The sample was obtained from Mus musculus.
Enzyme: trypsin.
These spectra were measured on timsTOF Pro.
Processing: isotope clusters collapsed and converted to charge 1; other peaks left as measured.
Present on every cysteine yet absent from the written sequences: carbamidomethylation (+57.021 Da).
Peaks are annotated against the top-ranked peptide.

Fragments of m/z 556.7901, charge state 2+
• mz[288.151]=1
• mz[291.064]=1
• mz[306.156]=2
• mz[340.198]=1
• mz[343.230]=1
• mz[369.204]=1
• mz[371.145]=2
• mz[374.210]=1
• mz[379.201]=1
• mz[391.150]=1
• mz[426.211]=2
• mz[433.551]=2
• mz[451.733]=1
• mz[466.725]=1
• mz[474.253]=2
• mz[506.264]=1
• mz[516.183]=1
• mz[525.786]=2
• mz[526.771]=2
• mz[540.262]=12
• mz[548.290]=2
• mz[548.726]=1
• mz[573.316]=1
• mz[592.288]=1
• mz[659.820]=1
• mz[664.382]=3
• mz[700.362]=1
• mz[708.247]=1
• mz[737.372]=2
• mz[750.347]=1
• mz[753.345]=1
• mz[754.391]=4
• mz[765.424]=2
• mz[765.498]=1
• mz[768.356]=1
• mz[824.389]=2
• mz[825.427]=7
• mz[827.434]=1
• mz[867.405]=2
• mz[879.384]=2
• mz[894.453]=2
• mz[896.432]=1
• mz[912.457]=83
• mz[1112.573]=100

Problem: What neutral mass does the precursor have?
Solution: Computed: 1111.566 Da. Method: (m/z − 1.00728) × 2.

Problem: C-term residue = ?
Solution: Arginine (R)

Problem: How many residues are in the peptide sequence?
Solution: Number of residues: 9.

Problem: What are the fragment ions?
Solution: 1112.573 -> prec, 912.457 -> y7, 540.262 -> y4, 825.427 -> y6, 754.391 -> y5, 737.372 -> y5-17, 894.453 -> y7-18, 306.156 -> y2, 573.316 -> b5, 506.264 -> y8^2, 288.151 -> b3

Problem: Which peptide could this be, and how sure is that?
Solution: TVSAK(hib)YAMR - 90%